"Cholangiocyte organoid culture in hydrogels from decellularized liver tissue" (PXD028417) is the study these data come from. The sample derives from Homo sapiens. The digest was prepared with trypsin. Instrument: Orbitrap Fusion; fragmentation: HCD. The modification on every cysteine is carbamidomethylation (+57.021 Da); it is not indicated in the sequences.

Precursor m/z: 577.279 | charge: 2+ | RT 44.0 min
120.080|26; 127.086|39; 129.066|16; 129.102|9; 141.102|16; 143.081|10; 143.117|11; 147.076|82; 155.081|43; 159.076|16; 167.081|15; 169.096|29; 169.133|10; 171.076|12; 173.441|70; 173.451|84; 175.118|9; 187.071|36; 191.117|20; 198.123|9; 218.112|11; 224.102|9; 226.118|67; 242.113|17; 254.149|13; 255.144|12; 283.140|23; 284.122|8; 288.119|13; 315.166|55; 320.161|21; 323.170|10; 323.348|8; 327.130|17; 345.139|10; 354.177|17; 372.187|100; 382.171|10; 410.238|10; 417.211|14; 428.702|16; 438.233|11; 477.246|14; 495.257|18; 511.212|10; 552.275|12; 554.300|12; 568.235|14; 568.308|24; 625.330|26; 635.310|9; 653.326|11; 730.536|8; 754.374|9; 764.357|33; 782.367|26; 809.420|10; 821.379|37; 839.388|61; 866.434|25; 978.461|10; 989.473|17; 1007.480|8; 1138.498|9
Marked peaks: y_2 147.076, y_3 218.112, y_4 315.166, y_5 372.187, y_7 568.308, y_8 625.330, y_10 809.420, y_11 866.434, b_2 187.071, b_3 288.119, b_4 345.139, b_9 782.367, b_10 839.388, b_12 1007.480, y_2-H2O 129.066, b_4-H2O 327.130, b_6-H2O 511.212, b_7-H2O 568.235, b_9-H2O 764.357, b_10-H2O 821.379, b_12-H2O 989.473, a_2 159.076, a_9 754.374, internal GP-CO 127.086, internal PA-CO 141.102, internal GP 155.081, internal PA 169.096, internal GPS-H2O 224.102, internal GPA 226.118, internal GPS 242.113, internal GPV 254.149, internal GPAG 283.140, internal PSGPV 438.233, internal PSGPVG 495.257
Proposed sequence: GETGPSGPVGPAGA (99%)
Chemical formula: C48H76N14O19; Monoisotopic mass: 1152.5411 Da; Intensity explained: 65%; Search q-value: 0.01; Protein match: Collagen alpha-2(I) chain (COL1A2, P08123); Protein positions: 979-992